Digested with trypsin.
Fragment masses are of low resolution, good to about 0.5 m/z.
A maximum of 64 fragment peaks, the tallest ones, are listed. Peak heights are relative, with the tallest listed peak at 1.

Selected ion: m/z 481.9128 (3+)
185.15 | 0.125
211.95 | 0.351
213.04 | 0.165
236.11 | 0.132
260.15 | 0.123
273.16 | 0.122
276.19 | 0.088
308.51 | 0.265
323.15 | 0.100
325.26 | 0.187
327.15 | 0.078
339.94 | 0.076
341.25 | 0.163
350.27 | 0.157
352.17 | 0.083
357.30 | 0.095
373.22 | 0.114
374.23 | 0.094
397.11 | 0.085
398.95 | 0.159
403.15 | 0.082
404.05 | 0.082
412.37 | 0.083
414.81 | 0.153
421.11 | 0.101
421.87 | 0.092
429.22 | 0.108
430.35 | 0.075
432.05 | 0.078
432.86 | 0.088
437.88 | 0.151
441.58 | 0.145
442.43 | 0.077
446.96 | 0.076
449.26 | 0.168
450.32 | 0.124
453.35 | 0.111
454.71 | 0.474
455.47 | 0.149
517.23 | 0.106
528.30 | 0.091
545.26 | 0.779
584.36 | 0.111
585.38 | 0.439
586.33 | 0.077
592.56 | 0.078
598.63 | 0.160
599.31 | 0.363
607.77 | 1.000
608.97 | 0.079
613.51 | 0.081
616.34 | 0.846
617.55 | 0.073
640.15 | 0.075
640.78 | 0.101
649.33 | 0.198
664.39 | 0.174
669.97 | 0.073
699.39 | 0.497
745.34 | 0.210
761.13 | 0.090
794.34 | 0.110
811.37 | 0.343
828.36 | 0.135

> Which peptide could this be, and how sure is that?
* VLNM[+15.9949]AAENNPNIK, probability 99%

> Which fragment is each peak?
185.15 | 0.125 a2
211.95 | 0.351 none
213.04 | 0.165 none
236.11 | 0.132 y4++
260.15 | 0.123 y2
273.16 | 0.122 none
276.19 | 0.088 none
308.51 | 0.265 none
323.15 | 0.100 none
325.26 | 0.187 none
327.15 | 0.078 b3
339.94 | 0.076 none
341.25 | 0.163 none
350.27 | 0.157 y6++
352.17 | 0.083 none
357.30 | 0.095 none
373.22 | 0.114 b7++
374.23 | 0.094 y3
397.11 | 0.085 none
398.95 | 0.159 none
403.15 | 0.082 none
404.05 | 0.082 none
412.37 | 0.083 none
414.81 | 0.153 y7++
421.11 | 0.101 none
421.87 | 0.092 none
429.22 | 0.108 none
430.35 | 0.075 none
432.05 | 0.078 none
432.86 | 0.088 none
437.88 | 0.151 none
441.58 | 0.145 none
442.43 | 0.077 none
446.96 | 0.076 none
449.26 | 0.168 none
450.32 | 0.124 none
453.35 | 0.111 none
454.71 | 0.474 none
455.47 | 0.149 none
517.23 | 0.106 a5
528.30 | 0.091 none
545.26 | 0.779 b5
584.36 | 0.111 none
585.38 | 0.439 y5
586.33 | 0.077 y5 13C
592.56 | 0.078 none
598.63 | 0.160 none
599.31 | 0.363 none
607.77 | 1.000 none
608.97 | 0.079 none
613.51 | 0.081 none
616.34 | 0.846 b6 or y11++
617.55 | 0.073 none
640.15 | 0.075 none
640.78 | 0.101 none
649.33 | 0.198 b12++
664.39 | 0.174 none
669.97 | 0.073 none
699.39 | 0.497 y6
745.34 | 0.210 b7
761.13 | 0.090 none
794.34 | 0.110 none
811.37 | 0.343 none
828.36 | 0.135 y7

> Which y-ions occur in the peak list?
y2, y3, y4, y5, y6 and y7.

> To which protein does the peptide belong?
Neurexin-3 (Nrxn3, Q6P9K9, Mus musculus), residues 1273 to 1285 (not unique: other genes encoding it, 3).